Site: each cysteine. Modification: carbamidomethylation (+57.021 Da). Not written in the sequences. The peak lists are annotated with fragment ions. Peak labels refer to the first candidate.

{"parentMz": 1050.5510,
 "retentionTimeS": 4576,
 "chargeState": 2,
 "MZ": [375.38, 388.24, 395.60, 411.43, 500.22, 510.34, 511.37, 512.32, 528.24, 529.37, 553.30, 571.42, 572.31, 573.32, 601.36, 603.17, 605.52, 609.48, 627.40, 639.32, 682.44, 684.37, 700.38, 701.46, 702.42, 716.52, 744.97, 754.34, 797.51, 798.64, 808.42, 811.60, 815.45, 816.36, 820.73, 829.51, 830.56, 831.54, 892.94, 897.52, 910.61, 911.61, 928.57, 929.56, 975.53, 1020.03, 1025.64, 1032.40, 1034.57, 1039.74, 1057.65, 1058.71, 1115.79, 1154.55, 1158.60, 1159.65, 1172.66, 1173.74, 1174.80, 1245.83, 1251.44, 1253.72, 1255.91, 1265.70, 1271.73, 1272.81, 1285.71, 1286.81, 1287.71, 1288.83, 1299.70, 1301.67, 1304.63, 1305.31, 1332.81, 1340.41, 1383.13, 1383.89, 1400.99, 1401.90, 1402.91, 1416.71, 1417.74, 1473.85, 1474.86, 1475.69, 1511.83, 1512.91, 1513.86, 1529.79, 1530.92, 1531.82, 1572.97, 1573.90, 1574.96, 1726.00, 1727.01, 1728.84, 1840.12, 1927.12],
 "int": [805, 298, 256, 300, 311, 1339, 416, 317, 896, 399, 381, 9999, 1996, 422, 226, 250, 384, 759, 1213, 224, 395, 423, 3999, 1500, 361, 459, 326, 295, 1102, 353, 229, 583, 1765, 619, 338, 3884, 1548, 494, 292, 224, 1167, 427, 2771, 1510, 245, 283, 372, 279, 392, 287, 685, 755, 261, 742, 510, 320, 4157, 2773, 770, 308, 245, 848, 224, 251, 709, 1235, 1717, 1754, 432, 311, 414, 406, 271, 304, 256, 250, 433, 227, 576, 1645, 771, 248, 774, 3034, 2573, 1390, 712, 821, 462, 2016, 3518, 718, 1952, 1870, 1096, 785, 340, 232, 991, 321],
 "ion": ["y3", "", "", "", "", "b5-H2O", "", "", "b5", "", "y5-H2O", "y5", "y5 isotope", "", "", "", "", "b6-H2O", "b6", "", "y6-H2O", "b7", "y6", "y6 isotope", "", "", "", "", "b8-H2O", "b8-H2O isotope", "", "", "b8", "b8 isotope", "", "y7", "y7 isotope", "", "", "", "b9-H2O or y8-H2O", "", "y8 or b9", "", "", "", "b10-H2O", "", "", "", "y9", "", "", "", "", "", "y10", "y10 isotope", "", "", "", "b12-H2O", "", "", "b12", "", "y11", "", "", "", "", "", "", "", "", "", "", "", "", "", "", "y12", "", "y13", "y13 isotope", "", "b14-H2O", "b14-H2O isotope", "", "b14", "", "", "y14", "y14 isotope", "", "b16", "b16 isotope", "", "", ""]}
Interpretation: LVDTVVGMLDEVEEPVLSR (99%)
Modified residues: none
Monoisotopic mass: 2099.0820 Da
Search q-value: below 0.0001
Species: Cutibacterium granulosum
Precursor neutral mass: 2099.087 Da

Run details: Material from Cutibacterium granulosum DSM 20700 was analysed. Enzymatic digestion was performed using trypsin. Instrument = Orbitrap Fusion Lumos; fragmentation = CID. MS2 resolution: low (0.5 m/z tolerance).